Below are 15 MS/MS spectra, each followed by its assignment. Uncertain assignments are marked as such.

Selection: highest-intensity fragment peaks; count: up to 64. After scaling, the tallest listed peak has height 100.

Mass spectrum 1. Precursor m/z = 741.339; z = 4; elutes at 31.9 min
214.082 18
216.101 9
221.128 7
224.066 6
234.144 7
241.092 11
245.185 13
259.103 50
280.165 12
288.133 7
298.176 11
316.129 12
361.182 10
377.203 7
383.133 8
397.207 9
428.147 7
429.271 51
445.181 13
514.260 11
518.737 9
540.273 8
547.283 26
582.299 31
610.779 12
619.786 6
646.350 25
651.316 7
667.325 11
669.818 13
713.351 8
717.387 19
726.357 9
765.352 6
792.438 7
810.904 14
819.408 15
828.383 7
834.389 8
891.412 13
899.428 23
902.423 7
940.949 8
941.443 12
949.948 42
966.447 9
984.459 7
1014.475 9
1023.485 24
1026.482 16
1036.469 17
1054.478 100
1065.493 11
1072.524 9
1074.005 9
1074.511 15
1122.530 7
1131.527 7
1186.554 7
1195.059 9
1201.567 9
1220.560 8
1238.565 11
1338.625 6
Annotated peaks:
y3 +TEK 377.203
y4 +H 514.260
y5 +H 651.316
y7 +HN 902.423
y9 +GL 1072.524
y10 +E 1201.567
y11 +H 1338.625
y11(2+) 669.818
y12(2+) +L 726.357
y14(2+) +SV 819.408
y15(2+) +C[+57.0215] 899.428
y16(2+) +T 949.948
y17(2+) +F 1023.485
y18(2+) +T 1074.005
y21(2+) +AGN 1195.059
b2 +[+57.0215]-SN 259.103
b3 +W 445.181
y16-H2O(2+) 940.949
y17-H2O(2+) 1014.475
y18-NH3(2+) 1065.493
b2-H2O 241.092
y16-H2O(2+) 13C 941.443
y18(2+) 13C 1074.511
Peptide call: [+57.0215]-SNWEAGNTFTC[+57.0215]SVLHEGLHNHHTEK (prob. 0.65)

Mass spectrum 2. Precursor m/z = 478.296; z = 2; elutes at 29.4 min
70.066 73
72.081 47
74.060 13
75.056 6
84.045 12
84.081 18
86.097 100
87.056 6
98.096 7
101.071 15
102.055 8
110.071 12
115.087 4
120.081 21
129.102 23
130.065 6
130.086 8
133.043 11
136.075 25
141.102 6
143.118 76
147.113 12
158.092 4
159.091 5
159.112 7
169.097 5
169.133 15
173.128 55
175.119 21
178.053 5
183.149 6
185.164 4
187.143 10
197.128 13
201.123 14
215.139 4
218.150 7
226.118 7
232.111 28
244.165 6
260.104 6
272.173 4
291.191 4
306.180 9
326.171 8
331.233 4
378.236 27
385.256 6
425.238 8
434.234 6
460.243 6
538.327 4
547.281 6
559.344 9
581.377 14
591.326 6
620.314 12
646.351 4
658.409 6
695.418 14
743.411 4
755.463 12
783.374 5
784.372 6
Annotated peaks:
y1 +K 147.113
y2 +A 218.150
y3 +L 331.233
y5 +EV 559.344
y6 +V 658.409
y7 +P 755.463
y7(2+) 378.236
b2 +TV 201.123
y1-H2O 129.102
y1-NH3 130.086
a1 74.060
a2 173.128
int. VP-CO 169.133
int. VP 197.128
int. PVE 326.171
int. VPVE 425.238
imm(P) 70.066
imm(V) 72.081
imm(E-H2O) 84.045
imm(K-NH3) 84.081
imm(L/I) 86.097
imm(E) 102.055
Peptide call: TVPVEVLAK (prob. 0.85)

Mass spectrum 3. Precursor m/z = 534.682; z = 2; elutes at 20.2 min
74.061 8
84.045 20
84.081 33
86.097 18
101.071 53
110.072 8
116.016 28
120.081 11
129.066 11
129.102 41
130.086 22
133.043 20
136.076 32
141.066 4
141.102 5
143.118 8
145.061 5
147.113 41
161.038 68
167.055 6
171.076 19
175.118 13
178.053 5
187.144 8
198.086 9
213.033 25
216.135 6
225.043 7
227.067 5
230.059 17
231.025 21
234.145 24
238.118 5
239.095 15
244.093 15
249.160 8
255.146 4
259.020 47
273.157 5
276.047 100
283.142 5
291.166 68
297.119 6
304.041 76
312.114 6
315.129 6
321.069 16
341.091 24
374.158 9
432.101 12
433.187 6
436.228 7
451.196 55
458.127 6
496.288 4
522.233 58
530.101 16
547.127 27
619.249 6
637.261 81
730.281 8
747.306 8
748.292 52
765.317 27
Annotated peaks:
y1 +K 147.113
y2 +S 234.145
y3 +G 291.166
y4 +C[+57.0215] 451.196
y5 +A 522.233
y6 +D 637.261
y7 +Q[-17.0265] 748.292
b2 +C[+57.0215]C[+57.0215] 321.069
b3 +Q[-17.0265] 432.101
b4 +D 547.127
y1-H2O 129.102
y1-NH3 130.086
y2-H2O 216.135
y3-H2O 273.157
y4-H2O 433.187
y6-H2O 619.249
y7-H2O 730.281
b4-NH3 530.101
a1 133.043
imm(K-NH3) 84.081
Peptide call: C[+57.0215]C[+57.0215]Q[-17.0265]DAC[+57.0215]GSK (prob. 0.90)

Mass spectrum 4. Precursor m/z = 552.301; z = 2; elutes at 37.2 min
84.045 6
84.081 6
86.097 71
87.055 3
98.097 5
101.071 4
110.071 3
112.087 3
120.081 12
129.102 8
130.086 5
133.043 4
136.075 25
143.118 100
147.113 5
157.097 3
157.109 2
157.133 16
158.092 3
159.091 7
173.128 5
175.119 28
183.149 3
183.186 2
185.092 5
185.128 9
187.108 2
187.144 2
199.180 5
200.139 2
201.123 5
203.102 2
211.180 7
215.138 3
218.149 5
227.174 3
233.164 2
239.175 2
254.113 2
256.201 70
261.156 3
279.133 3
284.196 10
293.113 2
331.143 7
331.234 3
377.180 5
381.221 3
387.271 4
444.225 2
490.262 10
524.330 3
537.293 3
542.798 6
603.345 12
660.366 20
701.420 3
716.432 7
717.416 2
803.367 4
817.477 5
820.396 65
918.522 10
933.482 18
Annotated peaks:
y1 +R 175.119
y3 +SD 377.180
y4 +L 490.262
y5 +L 603.345
y6 +G 660.366
y7 +C[+57.0215] 820.396
y8 +L 933.482
b2 +[+57.0215]-LL 284.196
b3 +C[+57.0215] 444.225
y1-H2O 157.109
y1-NH3 158.092
y7-NH3 803.367
a1 143.118
a2 256.201
int. LS-CO 173.128
int. LL-CO 199.180
int. LS 201.123
int. LL 227.174
int. LC[+57.0215]G 331.143
imm(L/I) 86.097
imm(R-NH3) 112.087
imm(C(cam)) 133.043
Peptide call: [+57.0215]-LLC[+57.0215]GLLSDR (prob. 0.85)

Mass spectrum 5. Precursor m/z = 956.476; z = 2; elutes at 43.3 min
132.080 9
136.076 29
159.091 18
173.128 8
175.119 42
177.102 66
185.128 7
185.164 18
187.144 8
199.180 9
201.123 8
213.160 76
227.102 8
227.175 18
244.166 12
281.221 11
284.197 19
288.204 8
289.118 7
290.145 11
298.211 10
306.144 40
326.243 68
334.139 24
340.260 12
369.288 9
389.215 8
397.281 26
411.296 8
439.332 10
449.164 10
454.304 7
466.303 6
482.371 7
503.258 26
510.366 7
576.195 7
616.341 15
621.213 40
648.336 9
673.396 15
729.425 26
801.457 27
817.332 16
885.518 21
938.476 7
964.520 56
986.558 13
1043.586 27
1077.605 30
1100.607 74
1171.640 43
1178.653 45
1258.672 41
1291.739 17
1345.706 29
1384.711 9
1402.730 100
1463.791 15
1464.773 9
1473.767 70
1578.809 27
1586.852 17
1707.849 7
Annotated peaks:
y1 +R 175.119
y2 +L 288.204
y6 673.396
y7 +Q 801.457
y8 +Y 964.520
y9 +L 1077.605
y10 +T 1178.653
y11 +L 1291.739
y13 +GD 1463.791
y14 +D 1578.809
y15 +E 1707.849
b2 +[+57.0215]-FE 334.139
b3 +D 449.164
b5 +GD 621.213
b7-H2O 817.332
a1 177.102
a2 306.144
int. AIL 298.211
imm(Y) 136.076
Peptide call: [+57.0215]-FEDGDLTLYQSNAILR (prob. 0.85)

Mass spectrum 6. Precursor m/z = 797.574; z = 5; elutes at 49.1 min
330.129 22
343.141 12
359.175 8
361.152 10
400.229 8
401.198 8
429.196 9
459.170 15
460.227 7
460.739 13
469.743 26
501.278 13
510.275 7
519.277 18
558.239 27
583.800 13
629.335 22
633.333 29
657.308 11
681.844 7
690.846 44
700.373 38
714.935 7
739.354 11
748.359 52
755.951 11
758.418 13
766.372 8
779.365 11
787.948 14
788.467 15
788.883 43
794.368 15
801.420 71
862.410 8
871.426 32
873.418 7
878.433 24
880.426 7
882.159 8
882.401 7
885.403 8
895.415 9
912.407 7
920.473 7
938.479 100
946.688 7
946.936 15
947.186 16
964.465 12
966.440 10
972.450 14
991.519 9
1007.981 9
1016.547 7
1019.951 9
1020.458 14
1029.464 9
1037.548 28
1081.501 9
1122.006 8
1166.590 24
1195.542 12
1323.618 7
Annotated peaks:
y3 +QPR 400.229
y4 +T 501.278
y5 +Q 629.335
y6 +A 700.373
y7 +T 801.420
y8 +H 938.479
y8(2+) 469.743
y9 +V 1037.548
y9(2+) 519.277
y10 +E 1166.590
y10(2+) 583.800
y11(2+) +V 633.333
y12(2+) +D 690.846
y13(2+) +D 748.359
y15(2+) +FV 871.426
y16(2+) +W 964.465
y17(2+) +S 1007.981
b3 +VTC[+57.0215] 361.152
b19(2+) 1122.006
b20(2+) +F 1195.542
y8-H2O 920.473
y8-H2O(2+) 460.739
y9-H2O(2+) 510.275
y12-H2O(2+) 681.844
y13-H2O(2+) 739.354
y14-H2O(2+) 788.883
b3-H2O 343.141
b18-H2O(2+) 1019.951
b18-NH3(2+) 1020.458
int. VDD 330.129
int. C[+57.0215]VV 359.175
int. VDDV 429.196
int. DDVE 459.170
Peptide call: VTC[+57.0215]VVVDISKDDPEVQFSWFVDDVEVHTAQTQPR, carrying a calcium ion in place of two protons (+37.947 Da) at an undetermined site (prob. 0.90)

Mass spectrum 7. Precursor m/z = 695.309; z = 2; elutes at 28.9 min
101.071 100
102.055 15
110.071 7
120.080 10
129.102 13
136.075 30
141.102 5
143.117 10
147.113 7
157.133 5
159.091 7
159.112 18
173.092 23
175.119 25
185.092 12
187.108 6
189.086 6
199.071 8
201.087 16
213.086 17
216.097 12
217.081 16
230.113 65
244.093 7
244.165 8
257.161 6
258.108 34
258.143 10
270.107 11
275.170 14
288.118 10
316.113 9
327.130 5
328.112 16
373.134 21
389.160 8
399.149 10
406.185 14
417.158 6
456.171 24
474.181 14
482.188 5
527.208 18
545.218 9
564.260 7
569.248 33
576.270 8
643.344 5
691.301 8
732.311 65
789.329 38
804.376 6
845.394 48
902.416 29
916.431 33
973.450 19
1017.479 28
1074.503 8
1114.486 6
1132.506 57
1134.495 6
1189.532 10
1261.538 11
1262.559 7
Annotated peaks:
y1 +R 175.119
y3 +C[+57.0215]A 406.185
y4 +Y 569.248
y5 +Y 732.311
y6 +I 845.394
y7 +A 916.431
y8 +T 1017.479
y9 +D 1132.506
y10 +E 1261.538
b2 +[+57.0215]-AE 258.108
b3 +D 373.134
b4 +T 474.181
b5 +A 545.218
y3-NH3 389.160
y9-H2O 1114.486
b4-H2O 456.171
b5-H2O 527.208
a1 101.071
a2 230.113
int. TA 173.092
int. DT-CO 189.086
int. DT-H2O 199.071
int. DT 217.081
int. DTA-H2O 270.107
int. DTA 288.118
int. YY 327.130
int. EDTA 417.158
imm(E) 102.055
imm(Y) 136.075
Peptide call: [+57.0215]-AEDTAIYYC[+57.0215]AR (prob. 0.80) or AE[+57.0215]DTAIYYC[+57.0215]AR (prob. 0.05)

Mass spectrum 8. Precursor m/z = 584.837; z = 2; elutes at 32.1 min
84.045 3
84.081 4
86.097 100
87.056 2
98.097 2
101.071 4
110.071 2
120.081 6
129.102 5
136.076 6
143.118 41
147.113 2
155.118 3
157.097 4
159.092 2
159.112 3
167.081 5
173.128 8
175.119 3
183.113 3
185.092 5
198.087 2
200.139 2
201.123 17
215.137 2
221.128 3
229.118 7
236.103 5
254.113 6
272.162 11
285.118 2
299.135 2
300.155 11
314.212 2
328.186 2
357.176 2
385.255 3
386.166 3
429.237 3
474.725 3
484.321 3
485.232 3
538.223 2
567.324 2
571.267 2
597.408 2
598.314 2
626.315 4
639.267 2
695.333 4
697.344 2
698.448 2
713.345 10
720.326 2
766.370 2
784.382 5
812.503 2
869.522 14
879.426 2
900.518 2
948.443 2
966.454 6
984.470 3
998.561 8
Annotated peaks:
y1 +R 175.119
y3 +IP 385.255
y4 +V 484.321
y5 +L 597.408
y6 +T 698.448
y7 +N 812.503
y8 +G 869.522
y9 +E 998.561
b2 +[+57.0215]-IE 300.155
b3 +G 357.176
a1 143.118
a2 272.162
int. TL 215.137
imm(E-H2O) 84.045
imm(L/I) 86.097
imm(N) 87.056
Peptide call: [+57.0215]-IEGNTLVIPR (prob. 0.90)

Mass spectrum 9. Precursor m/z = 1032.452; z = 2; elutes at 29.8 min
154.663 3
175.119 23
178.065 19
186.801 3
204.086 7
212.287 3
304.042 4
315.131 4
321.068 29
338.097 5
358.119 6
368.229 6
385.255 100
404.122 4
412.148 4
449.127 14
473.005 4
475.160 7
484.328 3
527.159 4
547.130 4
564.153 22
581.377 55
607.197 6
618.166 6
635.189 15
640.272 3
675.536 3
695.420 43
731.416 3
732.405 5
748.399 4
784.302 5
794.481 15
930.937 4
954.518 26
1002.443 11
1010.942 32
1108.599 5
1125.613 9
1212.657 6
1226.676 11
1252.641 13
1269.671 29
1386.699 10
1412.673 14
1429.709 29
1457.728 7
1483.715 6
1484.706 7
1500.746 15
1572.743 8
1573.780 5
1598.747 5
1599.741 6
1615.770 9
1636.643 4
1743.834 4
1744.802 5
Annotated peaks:
y1 +R 175.119
y3 +PI 385.255
y4 +V 484.328
y5 +P 581.377
y6 +N 695.420
y7 +V 794.481
y8 +C[+57.0215] 954.518
y9 +K[+43.0058] 1125.613
y10 +S 1212.657
y11 +G 1269.671
y12 +C[+57.0215] 1429.709
y13 +A 1500.746
y14 +D 1615.770
y15 +Q 1743.834
b2 +C[+57.0215]C[+57.0215] 321.068
b3 +Q 449.127
b4 +D 564.153
b5 +A 635.189
y3-NH3 368.229
y9-NH3 1108.599
y11-NH3 1252.641
y12-NH3 1412.673
y13-NH3 1483.715
y14-NH3 1598.747
b4-NH3 547.130
b5-NH3 618.166
a5 607.197
int. QDA 315.131
int. C[+57.0215]QD 404.122
int. C[+57.0215]QDA 475.160
y13-NH3 13C 1484.706
y14-NH3 13C 1599.741
Peptide call: C[+57.0215]C[+57.0215]QDAC[+57.0215]GSK[+43.0058]C[+57.0215]VNPVPIR (prob. 0.90)

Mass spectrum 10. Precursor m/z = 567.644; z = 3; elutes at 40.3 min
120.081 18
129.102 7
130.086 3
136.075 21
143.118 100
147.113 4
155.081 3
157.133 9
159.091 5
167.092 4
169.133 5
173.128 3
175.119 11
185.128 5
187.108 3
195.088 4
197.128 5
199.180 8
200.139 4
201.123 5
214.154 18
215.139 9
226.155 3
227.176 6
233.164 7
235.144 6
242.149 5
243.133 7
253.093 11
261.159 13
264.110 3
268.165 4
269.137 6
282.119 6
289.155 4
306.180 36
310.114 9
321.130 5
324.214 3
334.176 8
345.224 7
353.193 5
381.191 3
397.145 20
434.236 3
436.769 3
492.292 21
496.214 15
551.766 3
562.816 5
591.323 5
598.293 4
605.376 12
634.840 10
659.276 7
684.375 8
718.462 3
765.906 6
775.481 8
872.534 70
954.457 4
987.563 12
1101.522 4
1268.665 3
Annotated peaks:
y1 +R 175.119
y3 +GI 345.224
y4 +F 492.292
y5 +I 605.376
y6 +L 718.462
y7 +G 775.481
y8 +P 872.534
y8(2+) 436.769
y9 +D 987.563
y10(2+) +H 562.816
y11(2+) +G 591.323
y12 +S 1268.665
y12(2+) 634.840
y13(2+) +V 684.375
y14(2+) +Y 765.906
b2 +[+57.0215]-LY 334.176
a1 143.118
a2 306.180
int. PG 155.081
int. GH-CO 167.092
int. VS 187.108
int. GH 195.088
int. LI-CO 199.180
int. LI 227.176
int. IF-CO 233.164
int. HD 253.093
int. IF 261.159
int. SGH-H2O 264.110
int. PGL 268.165
int. SGH 282.119
int. GHD 310.114
int. VSGH 381.191
int. SGHD 397.145
imm(F) 120.081
imm(Y) 136.075
Peptide call: [+57.0215]-LYVSGHDPGLIFGIR (prob. 0.85)

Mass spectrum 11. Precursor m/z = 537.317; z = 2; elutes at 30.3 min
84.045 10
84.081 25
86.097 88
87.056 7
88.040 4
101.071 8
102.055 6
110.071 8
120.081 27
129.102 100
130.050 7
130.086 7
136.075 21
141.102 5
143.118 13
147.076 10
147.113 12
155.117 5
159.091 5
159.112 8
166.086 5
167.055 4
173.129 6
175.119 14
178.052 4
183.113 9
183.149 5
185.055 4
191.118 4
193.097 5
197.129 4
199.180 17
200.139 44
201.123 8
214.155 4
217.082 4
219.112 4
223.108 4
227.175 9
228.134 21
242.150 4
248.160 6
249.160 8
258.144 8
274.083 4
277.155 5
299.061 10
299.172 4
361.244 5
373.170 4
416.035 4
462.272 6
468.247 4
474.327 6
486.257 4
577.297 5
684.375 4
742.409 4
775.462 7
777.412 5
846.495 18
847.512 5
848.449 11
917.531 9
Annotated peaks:
y1 +K 147.113
y2 +T 248.160
y3 +I 361.244
y4 +L 474.327
y7 +SVD 775.462
y8 +A 846.495
y9 +A 917.531
b2 +[+57.0215]-VA 228.134
b3 +A 299.172
y1-NH3 130.086
a1 129.102
a2 200.139
int. LI-CO 199.180
int. LI 227.175
int. ASV 258.144
int. ASVD 373.170
imm(K-NH3) 84.081
imm(L/I) 86.097
imm(D) 88.040
Peptide call: [+57.0215]-VAASVDLITK (prob. 0.85)

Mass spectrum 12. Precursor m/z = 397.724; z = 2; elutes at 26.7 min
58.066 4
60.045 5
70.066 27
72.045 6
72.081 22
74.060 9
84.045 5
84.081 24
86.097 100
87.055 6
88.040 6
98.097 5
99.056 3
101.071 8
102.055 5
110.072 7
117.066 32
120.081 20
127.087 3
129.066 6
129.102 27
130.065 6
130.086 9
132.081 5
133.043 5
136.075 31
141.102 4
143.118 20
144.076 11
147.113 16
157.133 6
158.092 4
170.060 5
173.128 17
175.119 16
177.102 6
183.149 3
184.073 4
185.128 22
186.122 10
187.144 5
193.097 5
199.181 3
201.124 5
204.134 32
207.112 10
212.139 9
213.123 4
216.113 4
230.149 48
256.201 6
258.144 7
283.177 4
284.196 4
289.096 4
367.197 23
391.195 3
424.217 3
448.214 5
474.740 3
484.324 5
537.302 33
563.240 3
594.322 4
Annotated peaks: none made
Peptide call: no reliable match

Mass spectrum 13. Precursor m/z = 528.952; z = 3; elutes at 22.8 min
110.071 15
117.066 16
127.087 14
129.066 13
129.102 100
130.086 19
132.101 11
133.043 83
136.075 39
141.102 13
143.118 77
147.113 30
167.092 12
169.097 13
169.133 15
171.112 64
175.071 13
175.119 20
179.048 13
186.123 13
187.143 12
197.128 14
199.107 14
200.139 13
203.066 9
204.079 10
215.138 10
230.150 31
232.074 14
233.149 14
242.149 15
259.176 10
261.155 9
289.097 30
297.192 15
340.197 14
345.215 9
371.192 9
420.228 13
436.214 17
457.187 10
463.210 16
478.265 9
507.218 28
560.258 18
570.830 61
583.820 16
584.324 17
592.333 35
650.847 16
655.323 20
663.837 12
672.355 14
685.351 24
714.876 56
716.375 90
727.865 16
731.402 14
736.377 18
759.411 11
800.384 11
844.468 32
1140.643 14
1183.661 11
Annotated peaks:
y1 +K 147.113
y3 +C[+57.0215]L 420.228
y6 +PAQ 716.375
y7 +K 844.468
y10 +PAK[+43.0058] 1183.661
y10(2+) 592.333
y13(2+) +GAC[+57.0215] 736.377
b2 +IG 171.112
b3 +A 242.149
b7(2+) 371.192
y1-H2O 129.102
y1-NH3 130.086
y10-NH3(2+) 583.820
y11-NH3(2+) 663.837
y13-NH3(2+) 727.865
a2 143.118
int. GAC[+57.0215] 289.097
int. KPA 297.192
int. PAK[+43.0058] 340.197
int. PAQC[+57.0215] 457.187
imm(C(cam)) 133.043
y10-NH3(2+) 13C 584.324
Peptide call: IGAC[+57.0215]PAK[+43.0058]KPAQC[+57.0215]LK (prob. 0.85)

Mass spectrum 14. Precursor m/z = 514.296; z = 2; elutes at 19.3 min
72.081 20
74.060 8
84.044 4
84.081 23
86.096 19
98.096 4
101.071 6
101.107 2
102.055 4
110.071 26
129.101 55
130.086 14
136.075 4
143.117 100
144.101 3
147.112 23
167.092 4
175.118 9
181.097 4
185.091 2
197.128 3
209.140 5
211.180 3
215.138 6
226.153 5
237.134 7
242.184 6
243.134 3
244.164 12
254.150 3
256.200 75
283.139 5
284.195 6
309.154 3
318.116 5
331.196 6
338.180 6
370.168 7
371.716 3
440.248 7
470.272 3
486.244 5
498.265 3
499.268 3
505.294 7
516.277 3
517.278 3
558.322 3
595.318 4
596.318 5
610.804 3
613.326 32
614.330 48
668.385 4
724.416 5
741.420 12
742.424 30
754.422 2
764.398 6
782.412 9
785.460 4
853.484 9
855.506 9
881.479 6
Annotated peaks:
y1 +K 147.112
y6 558.322
y8 +AR 785.460
b2 +EL 243.134
b4 +AR 470.272
b8 782.412
b9 +V 881.479
y1-H2O 129.101
y1-NH3 130.086
b8-H2O 764.398
a1 102.055
a2 215.138
a8 754.422
a9 853.484
p-H2O(2+) 505.294
imm(V) 72.081
imm(E-H2O) 84.044
imm(K-NH3) 84.081
imm(L/I) 86.096
imm(K) 101.107
Peptide call: ELARPGASVK (prob. 0.55)

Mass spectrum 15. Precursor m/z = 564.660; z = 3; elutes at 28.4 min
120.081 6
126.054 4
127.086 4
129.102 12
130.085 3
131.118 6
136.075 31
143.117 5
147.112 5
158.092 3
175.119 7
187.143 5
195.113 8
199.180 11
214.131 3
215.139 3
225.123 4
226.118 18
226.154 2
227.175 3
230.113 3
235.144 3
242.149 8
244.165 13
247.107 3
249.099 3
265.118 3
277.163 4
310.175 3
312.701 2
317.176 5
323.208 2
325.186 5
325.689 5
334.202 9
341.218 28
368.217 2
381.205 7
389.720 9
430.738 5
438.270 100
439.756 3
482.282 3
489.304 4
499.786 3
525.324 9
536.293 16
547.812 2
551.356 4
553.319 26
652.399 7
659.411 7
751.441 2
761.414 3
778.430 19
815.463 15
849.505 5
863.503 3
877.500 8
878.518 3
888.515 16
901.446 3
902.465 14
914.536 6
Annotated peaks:
y1 +K 147.112
y2 +P 244.165
y3 +P 341.218
y4 +P 438.270
y5 +I 551.356
y6 +T 652.399
y7 +Y 815.463
y8 +V 914.536
b2 +GR 214.131
b4 +PK[+43.0058] 482.282
b5 +A 553.319
b5(2+) 277.163
b6(2+) +P 325.689
b7 +Q 778.430
b7(2+) 389.720
b8 +V 877.500
y1-H2O 129.102
y1-NH3 130.085
y2-H2O 226.154
y3-H2O 323.208
b5-NH3 536.293
b6-NH3(2+) 317.176
b7-NH3(2+) 381.205
b8-NH3(2+) 430.738
a5 525.324
a8 849.505
int. TI-CO 187.143
int. PP 195.113
int. TI 215.139
int. PQ 226.118
int. YT-H2O 247.107
int. YT 265.118
int. PQV 325.186
imm(Y) 136.075
Peptide call: GRPK[+43.0058]APQVYTIPPPK (prob. 0.90)

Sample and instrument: Protease for the digest: trypsin. Fragment spectra were generated by HCD and measured on Q Exactive.